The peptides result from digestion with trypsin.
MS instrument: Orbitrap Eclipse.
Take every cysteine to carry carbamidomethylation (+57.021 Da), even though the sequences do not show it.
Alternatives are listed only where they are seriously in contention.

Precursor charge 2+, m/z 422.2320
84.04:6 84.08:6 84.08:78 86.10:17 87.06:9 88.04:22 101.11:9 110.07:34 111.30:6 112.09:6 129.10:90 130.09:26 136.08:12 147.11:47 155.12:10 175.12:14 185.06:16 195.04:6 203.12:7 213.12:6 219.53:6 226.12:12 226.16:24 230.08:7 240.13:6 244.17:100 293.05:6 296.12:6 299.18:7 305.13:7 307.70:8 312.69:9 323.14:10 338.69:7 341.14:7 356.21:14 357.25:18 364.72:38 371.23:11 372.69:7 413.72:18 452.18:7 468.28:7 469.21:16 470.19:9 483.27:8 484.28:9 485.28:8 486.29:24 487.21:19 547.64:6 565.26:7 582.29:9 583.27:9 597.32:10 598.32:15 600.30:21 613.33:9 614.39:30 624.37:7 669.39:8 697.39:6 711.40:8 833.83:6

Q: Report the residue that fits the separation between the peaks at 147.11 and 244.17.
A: Gap of 97.06 observed, consistent with residue mass 97.05 for proline (P).

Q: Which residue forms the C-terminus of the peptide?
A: K (lysine).

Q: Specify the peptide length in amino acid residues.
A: 7 residues in total.

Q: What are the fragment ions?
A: 147.11 y1 +K; 244.17 y2 +P; 357.25 y3 +L; 486.29 y4 +E; 614.39 y5 +K; 307.70 y5 2+; 364.72 y6 2+ +N; 230.08 b2 +DN; 487.21 b4 +KE; 600.30 b5 +L; 129.10 y1-H2O; 130.09 y1-NH3; 226.16 y2-H2O; 468.28 y4-H2O; 299.18 y5-NH3 2+; 711.40 y6-NH3; 356.21 y6-NH3 2+; 341.14 b3-NH3; 469.21 b4-H2O; 470.19 b4-NH3; 582.29 b5-H2O; 583.27 b5-NH3; 88.04 a1; 413.72 p-NH3 2+; 371.23 KEL internal; 84.04 imm. E-H2O; 84.08 imm. K-NH3; 86.10 imm. L/I; 87.06 imm. N; 101.11 imm. K

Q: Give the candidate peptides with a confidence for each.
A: DNKELPK
Assignment confidence: secure, 99%